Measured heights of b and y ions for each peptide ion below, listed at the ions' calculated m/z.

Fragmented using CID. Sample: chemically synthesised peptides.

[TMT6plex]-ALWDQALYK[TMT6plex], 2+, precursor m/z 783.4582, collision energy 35
1265.709=17% [y(8)]
1190.641=18% [b(8)]
1152.625=29% [y(7)]
1027.577=27% [b(7)]
966.546=28% [y(6)]
914.493=24% [b(6)]
851.519=65% [y(5)]
843.456=14% [b(5)]
723.460=14% [y(4)]
715.398=100% [b(4)]
652.423=19% [y(3)]
600.371=13% [b(3)]
539.339=31% [y(2)]
414.291=21% [b(2)]
376.276=22% [y(1)]
301.207=18% [b(1)]

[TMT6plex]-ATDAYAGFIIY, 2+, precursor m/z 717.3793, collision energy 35
1139.593=100% [b(9)]
1026.509=73% [b(8)]
879.441=18% [b(7)]
822.419=18% [b(6)]
751.382=18% [b(5)]
683.376=18% [y(6)]
408.249=18% [y(3)]
295.165=36% [y(2)]

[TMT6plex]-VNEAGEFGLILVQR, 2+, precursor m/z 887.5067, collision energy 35
1599.894=26% [b(13)]
1471.836=27% [b(12)]
1445.775=96% [y(13)]
1372.767=30% [b(11)]
1331.732=26% [y(12)]
1259.683=54% [b(10)]
1202.689=94% [y(11)]
1146.599=64% [b(9)]
1131.652=63% [y(10)]
1074.631=15% [y(9)]
1033.515=47% [b(8)]
976.494=32% [b(7)]
945.588=81% [y(8)]
829.425=92% [b(6)]
798.520=35% [y(7)]
741.498=11% [y(6)]
700.383=22% [b(5)]
643.361=51% [b(4)]
628.414=21% [y(5)]
572.324=100% [b(3)]
515.330=31% [y(4)]
443.282=33% [b(2)]
402.246=14% [y(3)]
399.763=2% [y(7)++]
329.239=35% [b(1)]
303.178=6% [y(2)]

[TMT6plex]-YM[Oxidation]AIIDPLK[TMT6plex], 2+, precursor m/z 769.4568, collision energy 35
1162.638=2% [b(8)]
1145.680=2% [y(8)]
998.645=2% [y(7)]
952.501=64% [b(6)]
927.608=3% [y(6)]
837.474=3% [b(5)]
814.524=4% [y(5)]
724.390=6% [b(4)]
701.440=4% [y(4)]
611.306=2% [b(3)]
586.413=100% [y(3)]
540.269=1% [b(2)]
499.826=1% [y(7)++]
393.234=3% [b(1)]
376.276=7% [y(1)]

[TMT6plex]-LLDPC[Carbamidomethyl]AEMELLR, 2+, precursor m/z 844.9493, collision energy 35
1514.780=2% [b(11)]
1401.696=2% [b(10)]
1346.644=6% [y(11)]
1288.611=4% [b(9)]
1233.560=6% [y(10)]
1118.533=100% [y(9)]
1028.528=7% [b(7)]
899.486=2% [b(6)]
861.450=1% [y(7)]
828.449=2% [b(5)]
790.413=1% [y(6)]
661.370=7% [y(5)]
571.365=77% [b(3)]
456.338=7% [b(2)]
401.287=3% [y(3)]
343.254=9% [b(1)]

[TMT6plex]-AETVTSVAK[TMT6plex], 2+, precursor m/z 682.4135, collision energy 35
1063.620=30% [y(8)]
988.551=33% [b(8)]
934.577=62% [y(7)]
917.514=26% [b(7)]
833.529=38% [y(6)]
818.446=30% [b(6)]
734.461=100% [y(5)]
731.414=33% [b(5)]
633.413=50% [y(4)]
630.366=56% [b(4)]
546.381=29% [y(3)]
532.313=10% [y(8)++]
531.298=51% [b(3)]
447.313=75% [y(2)]
430.250=57% [b(2)]
376.276=45% [y(1)]
301.207=24% [b(1)]

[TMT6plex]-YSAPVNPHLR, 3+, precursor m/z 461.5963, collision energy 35
861.467=13% [b(6)]
832.479=1% [y(7)]
747.424=34% [b(5)]
735.426=5% [y(6)]
648.355=3% [b(4)]
636.358=44% [y(5)]
604.835=7% [b(9)++]
551.303=100% [b(3)]
548.293=7% [b(8)++]
522.315=89% [y(4)]
480.266=6% [b(2)]
425.262=11% [y(3)]
416.743=29% [y(7)++]
393.234=2% [b(1)]
318.682=28% [y(5)++]
288.203=12% [y(2)]
261.661=43% [y(4)++]
213.135=11% [y(3)++]
175.119=4% [y(1)]

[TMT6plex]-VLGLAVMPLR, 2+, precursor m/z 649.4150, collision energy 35
1123.711=13% [b(9)]
1010.627=2% [b(8)]
969.591=100% [y(9)]
913.574=60% [b(7)]
856.507=73% [y(8)]
799.486=14% [y(7)]
782.534=72% [b(6)]
686.402=29% [y(6)]
683.465=46% [b(5)]
615.365=18% [y(5)]
612.428=33% [b(4)]
516.296=15% [y(4)]
499.344=34% [b(3)]
442.323=35% [b(2)]
385.256=15% [y(3)]
343.705=2% [y(6)++]
329.239=56% [b(1)]

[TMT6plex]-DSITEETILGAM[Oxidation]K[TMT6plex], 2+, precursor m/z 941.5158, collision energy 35
1537.834=20% [y(12)]
1506.756=9% [b(12)]
1450.802=5% [y(11)]
1359.720=33% [b(11)]
1337.718=30% [y(10)]
1288.683=27% [b(10)]
1236.671=14% [y(9)]
1231.662=100% [b(9)]
1118.578=71% [b(8)]
1107.628=26% [y(8)]
1005.494=52% [b(7)]
978.586=29% [y(7)]
904.446=48% [b(6)]
877.538=19% [y(6)]
775.404=47% [b(5)]
764.454=49% [y(5)]
651.370=54% [y(4)]
646.361=20% [b(4)]
618.839=3% [y(9)++]
594.348=9% [y(3)]
545.313=33% [b(3)]
523.311=10% [y(2)]
489.796=4% [y(7)++]
432.229=23% [b(2)]
376.276=27% [y(1)]
345.197=31% [b(1)]

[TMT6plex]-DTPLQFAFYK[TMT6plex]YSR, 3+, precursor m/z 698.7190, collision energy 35
1438.768=4% [y(9)]
1312.677=6% [b(9)]
1310.709=13% [y(8)]
1163.641=16% [y(7)]
1149.614=8% [b(8)]
1092.604=20% [y(6)]
1002.546=18% [b(7)]
960.519=71% [b(12)++]
945.536=23% [y(5)]
931.509=14% [b(6)]
917.003=25% [b(11)++]
875.480=100% [y(12)++]
835.471=43% [b(10)++]
824.956=35% [y(11)++]
784.440=61% [b(5)]
782.472=13% [y(4)]
776.430=5% [y(10)++]
719.888=19% [y(9)++]
656.382=75% [b(4)]
655.858=11% [y(8)++]
582.324=24% [y(7)++]
546.806=13% [y(6)++]
543.298=9% [b(3)]
473.271=16% [y(5)++]
446.245=78% [b(2)]
425.214=13% [y(3)]
391.740=5% [y(4)++]
345.197=47% [b(1)]
262.151=3% [y(2)]

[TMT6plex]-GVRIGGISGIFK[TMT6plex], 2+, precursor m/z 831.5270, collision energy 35
1286.778=23% [b(11)]
1276.794=1% [y(10)]
1139.710=15% [b(10)]
1120.693=20% [y(9)]
1026.626=6% [b(9)]
1007.609=20% [y(8)]
969.604=6% [b(8)]
950.587=6% [y(7)]
893.566=3% [y(6)]
882.572=7% [b(7)]
780.482=28% [y(5)]
769.488=6% [b(6)]
712.467=4% [b(5)]
693.450=15% [y(4)]
688.435=4% [y(11)++]
655.445=6% [b(4)]
643.893=100% [b(11)++]
638.901=8% [y(10)++]
636.428=4% [y(3)]
570.359=7% [b(10)++]
542.361=13% [b(3)]
523.344=30% [y(2)]
513.817=3% [b(9)++]
386.260=6% [b(2)]
385.248=1% [b(6)++]
376.276=32% [y(1)]
287.192=3% [b(1)]